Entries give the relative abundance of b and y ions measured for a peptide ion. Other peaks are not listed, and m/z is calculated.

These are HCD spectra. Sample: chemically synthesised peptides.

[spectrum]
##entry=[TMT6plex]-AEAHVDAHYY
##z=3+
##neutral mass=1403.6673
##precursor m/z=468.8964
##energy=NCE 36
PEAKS
182.081 [6] y1
301.207 [7] b1
319.677 [35] b4 2+
345.145 [5] y2
369.211 [6] b5 2+
426.724 [100] b6 2+
430.250 [41] b2
462.243 [20] b7 2+
482.203 [3] y3
501.287 [55] b3
530.772 [3] b8 2+
553.241 [1] y4
638.346 [20] b4
668.267 [2] y5
737.414 [5] b5
767.336 [1] y6
852.441 [23] b6
923.478 [13] b7

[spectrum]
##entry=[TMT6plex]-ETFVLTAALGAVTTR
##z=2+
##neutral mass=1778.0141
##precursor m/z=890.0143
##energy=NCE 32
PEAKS
175.119 [41] y1
276.167 [8] y2
359.213 [100] b1
377.214 [9] y3
460.260 [52] b2
476.283 [9] y4
547.320 [7] y5
604.341 [27] y6
607.329 [69] b3
706.397 [94] b4
717.425 [16] y7
788.462 [30] y8
819.481 [63] b5
859.500 [38] y9
920.529 [27] b6
960.547 [58] y10
991.566 [11] b7
1062.603 [22] b8
1073.631 [57] y11
1172.700 [27] y12
1175.687 [8] b9
1232.709 [4] b10
1303.746 [7] b11
1319.768 [15] y13
1402.814 [5] b12
1420.816 [24] y14

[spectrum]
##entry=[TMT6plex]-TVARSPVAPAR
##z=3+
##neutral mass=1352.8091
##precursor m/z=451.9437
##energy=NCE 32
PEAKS
172.108 [3] y3 2+
175.119 [70] y1
207.627 [2] y4 2+
246.156 [1] y2
305.687 [23] y6 2+
329.216 [95] b4 2+
331.218 [8] b1
343.209 [28] y3
349.203 [5] y7 2+
372.732 [34] b5 2+
414.246 [49] y4
427.254 [2] y8 2+
430.286 [20] b2
462.772 [5] y9 2+
470.793 [25] b7 2+
501.323 [20] b3
506.311 [100] b8 2+
512.307 [12] y10 2+
513.314 [21] y5
554.837 [29] b9 2+
590.356 [69] b10 2+
610.367 [87] y6
697.399 [45] y7
940.578 [1] b7
1011.615 [4] b8
1023.606 [2] y10

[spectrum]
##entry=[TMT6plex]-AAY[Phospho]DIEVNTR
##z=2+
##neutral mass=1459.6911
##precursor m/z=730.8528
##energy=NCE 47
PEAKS
175.119 [72] y1
276.167 [24] y2
301.207 [57] b1
372.244 [37] b2
390.210 [17] y3
489.278 [42] y4
615.274 [16] b3
618.321 [10] y5
730.301 [100] b4
731.405 [23] y6
843.385 [14] b5
846.432 [4] y7
972.428 [10] b6

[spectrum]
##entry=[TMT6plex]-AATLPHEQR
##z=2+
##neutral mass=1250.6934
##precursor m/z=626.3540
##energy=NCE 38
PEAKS
175.119 [32] y1
301.207 [27] b1
303.178 [85] y2
372.244 [16] b2
410.748 [27] b6 2+
473.292 [65] b3
475.269 [15] b7 2+
586.376 [100] b4
666.332 [46] y5
779.416 [13] y6
949.530 [10] b7
951.501 [24] y8
1077.589 [13] b8

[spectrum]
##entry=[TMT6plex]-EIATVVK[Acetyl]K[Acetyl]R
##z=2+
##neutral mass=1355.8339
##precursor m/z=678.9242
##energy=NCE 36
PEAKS
175.119 [67] y1
345.224 [6] y2
359.213 [100] b1
472.297 [35] b2
515.330 [11] y3
543.334 [25] b3
614.398 [10] y4
644.382 [29] b4
713.467 [7] y5
743.450 [27] b5
814.515 [11] y6
842.518 [23] b6
885.552 [15] y7
998.636 [12] y8
1012.624 [6] b7

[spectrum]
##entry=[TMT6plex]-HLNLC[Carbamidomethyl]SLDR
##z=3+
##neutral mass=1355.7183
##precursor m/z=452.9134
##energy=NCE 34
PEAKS
175.119 [30] y1
184.118 [7] b1 2+
240.660 [6] b2 2+
290.146 [10] y2
297.682 [100] b3 2+
325.650 [3] y5 2+
354.224 [32] b4 2+
367.229 [80] b1
382.192 [1] y6 2+
403.230 [14] y3
434.239 [2] b5 2+
480.313 [29] b2
490.262 [73] y4
594.356 [43] b3
650.293 [56] y5
707.440 [11] b4
763.377 [18] y6
877.420 [5] y7

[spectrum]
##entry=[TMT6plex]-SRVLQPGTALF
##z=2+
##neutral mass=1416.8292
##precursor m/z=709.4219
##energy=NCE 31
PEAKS
166.086 [5] y1
279.170 [9] y2
407.261 [10] b5 2+
455.787 [3] b6 2+
473.303 [2] b2
484.298 [7] b7 2+
534.822 [45] b8 2+
570.340 [100] b9 2+
572.372 [1] b3
605.329 [14] y6
626.882 [59] b10 2+
685.456 [6] b4
813.514 [31] b5
967.589 [5] b7
1068.636 [7] b8
1139.673 [19] b9
1252.757 [2] b10

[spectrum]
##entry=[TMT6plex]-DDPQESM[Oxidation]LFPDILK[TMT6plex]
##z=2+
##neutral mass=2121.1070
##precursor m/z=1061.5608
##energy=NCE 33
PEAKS
345.197 [11] b1
376.276 [23] y1
460.224 [100] b2
489.360 [12] y2
557.277 [1] b3
602.444 [26] y3
685.335 [5] b4
717.471 [2] y4
814.378 [10] b5
814.524 [39] y5
831.952 [2] y12 2+
901.410 [5] b6
961.592 [11] y6
1048.445 [3] b7
1074.676 [4] y7
1161.530 [4] b8
1308.598 [6] b9
1520.678 [2] b11
1662.897 [5] y12

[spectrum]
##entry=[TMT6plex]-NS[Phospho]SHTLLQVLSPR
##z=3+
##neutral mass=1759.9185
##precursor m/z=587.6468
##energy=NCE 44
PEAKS
175.119 [63] y1
272.172 [50] y2
344.213 [31] b1
359.204 [49] y3
368.155 [45] b4 2+
418.679 [38] b5 2+
472.288 [100] y4
475.221 [6] b6 2+
531.763 [6] b7 2+
571.356 [72] y5
699.415 [79] y6
812.499 [65] y7
925.583 [33] y8
1026.631 [14] y9

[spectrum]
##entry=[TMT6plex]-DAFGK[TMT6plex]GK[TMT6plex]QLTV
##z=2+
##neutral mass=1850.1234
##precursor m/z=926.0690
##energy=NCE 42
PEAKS
219.134 [6] y2
345.197 [100] b1
416.234 [57] b2
563.303 [27] b3
616.411 [4] y7 2+
620.324 [21] b4
644.921 [13] y8 2+
696.434 [26] b7 2+
718.456 [7] y9 2+
753.974 [20] y10 2+
760.464 [50] b8 2+
817.006 [13] b9 2+
817.534 [16] y5
867.529 [9] b10 2+
874.556 [25] y6
977.582 [29] b5
1034.604 [15] b6
1288.835 [10] y8
1506.941 [9] y10